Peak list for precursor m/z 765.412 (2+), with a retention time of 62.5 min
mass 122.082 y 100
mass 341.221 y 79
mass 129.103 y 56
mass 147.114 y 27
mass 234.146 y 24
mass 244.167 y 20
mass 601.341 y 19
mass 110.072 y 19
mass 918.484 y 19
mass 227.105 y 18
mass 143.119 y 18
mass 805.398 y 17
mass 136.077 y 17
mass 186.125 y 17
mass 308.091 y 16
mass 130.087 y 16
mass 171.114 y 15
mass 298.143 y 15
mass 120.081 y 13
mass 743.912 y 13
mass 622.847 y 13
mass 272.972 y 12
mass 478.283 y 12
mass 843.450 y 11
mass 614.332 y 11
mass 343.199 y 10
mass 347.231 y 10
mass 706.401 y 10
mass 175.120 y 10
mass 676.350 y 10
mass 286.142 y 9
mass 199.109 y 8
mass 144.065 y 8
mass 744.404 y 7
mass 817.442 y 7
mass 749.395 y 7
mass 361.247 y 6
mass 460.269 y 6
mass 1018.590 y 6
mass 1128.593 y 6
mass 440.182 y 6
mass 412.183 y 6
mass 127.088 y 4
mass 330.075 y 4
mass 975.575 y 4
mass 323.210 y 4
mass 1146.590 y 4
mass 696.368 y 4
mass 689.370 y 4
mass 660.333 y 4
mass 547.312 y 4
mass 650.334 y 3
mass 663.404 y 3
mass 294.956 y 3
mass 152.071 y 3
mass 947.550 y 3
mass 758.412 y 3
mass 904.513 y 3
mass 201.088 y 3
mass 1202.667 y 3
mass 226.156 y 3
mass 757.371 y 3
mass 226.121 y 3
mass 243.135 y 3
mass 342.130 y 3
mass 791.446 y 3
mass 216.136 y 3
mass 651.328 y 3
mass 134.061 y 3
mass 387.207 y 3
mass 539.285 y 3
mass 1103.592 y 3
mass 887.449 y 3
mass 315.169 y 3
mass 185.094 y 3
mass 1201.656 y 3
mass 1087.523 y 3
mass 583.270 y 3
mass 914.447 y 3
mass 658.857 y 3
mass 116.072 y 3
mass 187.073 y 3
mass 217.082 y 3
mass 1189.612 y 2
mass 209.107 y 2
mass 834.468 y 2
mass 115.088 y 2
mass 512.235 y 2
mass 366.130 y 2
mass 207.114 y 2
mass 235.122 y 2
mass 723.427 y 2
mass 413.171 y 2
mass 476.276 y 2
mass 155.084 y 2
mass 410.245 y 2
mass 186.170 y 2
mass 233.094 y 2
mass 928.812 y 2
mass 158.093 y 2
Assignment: GLDPEALQGK[Carbamyl]HPPK
Assignment confidence: 90%
Other candidates: none close
Modified residues: carbamylation on K10 | Monoisotopic mass: 1528.7998 Da | Intensity explained: 42% | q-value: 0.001 | Measured neutral mass: 1528.809 Da | Stretches of unproven order: G1-L2, P4-E5, G9-K10
Fragment ions: H immonium 110.072; y1-H2O 129.103; y1-NH3 130.087; a2 143.119; y1 147.114; b2 171.114; y2-H2O 226.156; y2 244.167; b3 286.142; internal PEA 298.143; y3-H2O 323.210; y3 341.221; internal DPE 342.130; internal DPEA 413.171; y4-H2O 460.269; y4 478.283; b5 512.235; internal PEALQ 539.285; b6 583.270; y11-NH3^2 614.332; y11^2 622.847; y6-NH3 689.370; b7 696.368; y6 706.401; y7-NH3 817.442; y7 834.468; y8 947.550; y9 1018.590; b11 1189.612

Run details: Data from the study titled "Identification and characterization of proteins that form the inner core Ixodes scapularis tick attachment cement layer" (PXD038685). The study covers Ixodes scapularis and Oryctolagus cuniculus. Sample conditions: extract: urea protein extract, trypsin digest. Digest: trypsin. Measured on Q Exactive HF.